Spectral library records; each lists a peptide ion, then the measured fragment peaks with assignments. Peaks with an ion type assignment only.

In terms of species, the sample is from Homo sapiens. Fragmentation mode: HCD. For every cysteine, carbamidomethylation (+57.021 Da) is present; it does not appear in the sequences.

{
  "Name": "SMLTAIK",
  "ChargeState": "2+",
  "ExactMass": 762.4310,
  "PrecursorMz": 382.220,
  "mz_array": [129.102,130.086,147.113,157.133,173.092,185.128,187.144,191.085,197.128,215.139,217.136,219.079,242.186,245.131,260.196,268.165,286.176,331.233,399.259,432.281,527.356,545.365,676.402],
  "intensity_array": [191,163,293,102,79,24,31,980,246,71,59,301,68,22,341,794,238,233,89,386,187,999,66],
  "label": ["y1-H2O","y1-NH3","y1","internal AI-CO","internal TA","internal AI","internal LT-CO","a2","internal LT-H2O","internal LT","internal ML-CO","b2","y2-H2O","internal ML","y2","internal LTA-H2O","internal LTA","y3","internal LTAI","y4","y5-H2O","y5","y6"]
}
Conf.: strong